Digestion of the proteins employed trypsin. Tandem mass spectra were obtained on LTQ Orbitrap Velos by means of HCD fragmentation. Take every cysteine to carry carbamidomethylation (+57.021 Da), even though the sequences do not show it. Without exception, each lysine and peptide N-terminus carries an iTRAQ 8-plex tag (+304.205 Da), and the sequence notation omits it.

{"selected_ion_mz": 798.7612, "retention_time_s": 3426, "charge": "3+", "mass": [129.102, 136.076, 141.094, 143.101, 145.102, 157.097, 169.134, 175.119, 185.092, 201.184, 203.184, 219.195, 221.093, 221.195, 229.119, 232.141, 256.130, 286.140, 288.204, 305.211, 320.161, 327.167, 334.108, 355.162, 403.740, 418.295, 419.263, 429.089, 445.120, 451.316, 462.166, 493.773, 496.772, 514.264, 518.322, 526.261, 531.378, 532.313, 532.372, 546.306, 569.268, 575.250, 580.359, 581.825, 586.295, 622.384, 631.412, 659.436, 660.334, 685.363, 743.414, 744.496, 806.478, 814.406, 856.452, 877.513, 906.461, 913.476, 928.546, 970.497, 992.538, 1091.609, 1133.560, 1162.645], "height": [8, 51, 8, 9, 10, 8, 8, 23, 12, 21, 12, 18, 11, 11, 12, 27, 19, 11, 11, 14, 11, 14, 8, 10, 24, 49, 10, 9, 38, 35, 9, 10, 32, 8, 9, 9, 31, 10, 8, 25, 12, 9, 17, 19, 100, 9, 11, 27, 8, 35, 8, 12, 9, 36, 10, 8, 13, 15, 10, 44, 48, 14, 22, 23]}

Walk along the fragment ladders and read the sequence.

Precursor at m/z 798.7612 and 3+, hence neutral mass 2393.262 Da.

y ladder from the C-terminus, baseline water + proton = 19.018:
y1 175.119: +156.101 = R
y2 232.141: +57.022 = G
y(n) 586.295: +354.154 = a gap of unknown composition
y(n) 685.363: +99.068 = V
y(n) 814.406: +129.043 = E
y(n) 913.476: +99.070 = V
y(n) 970.497: +57.021 = G
y(n) 1133.560: +163.063 = Y
From the end of the y ladder to the whole peptide (MH+): 1260.71 = a gap of unknown composition

b series (read from the N-terminus; start 1.007, a proton):
b1 418.295: +417.288 = L/I with the terminal +304.21
b2 531.378: +113.083 = L/I
b3 659.436: +128.058 = Q
b4 806.478: +147.042 = M(+15.99)
b5 877.513: +71.035 = A
b6 992.538: +115.025 = D
b7 1091.609: +99.071 = V
b8 1162.645: +71.036 = A

Across the two ladders, b 1162.645 to the complement of y 1133.560: 99.07 = V

The steps fix LLQM(ox)ADVAVYGVEV{354.154}GR, where a mass stands for residues that they leave open. Leu and Ile weigh the same, so both are written L.

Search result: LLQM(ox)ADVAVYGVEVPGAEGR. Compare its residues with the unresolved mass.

Gap 354.154 -> PGAE (354.154)
Calculated mass 2393.257 Da; observed 2393.262 Da.

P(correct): 0.99
What each peak is: 129.102 is GV-28 internal, 136.076 is Imm-Y, 157.097 is GV internal, 175.119 is y1, 221.093 is YG internal, 229.119 is VE internal, 232.141 is y2, 286.140 is ADV internal, 305.211 is tag ion, 320.161 is VYG internal, 334.108 is M(ox)AD internal, 355.162 is PGAE internal, 418.295 is b1, 462.166 is QM(ox)AD internal, 531.378 is b2, 569.268 is y6-17, 586.295 is y6, 659.436 is b3, 685.363 is y7, 806.478 is b4, 814.406 is y8, 877.513 is b5, 913.476 is y9, 928.546 is b6-64, 970.497 is y10, 992.538 is b6, 1091.609 is b7, 1133.560 is y11, 1162.645 is b8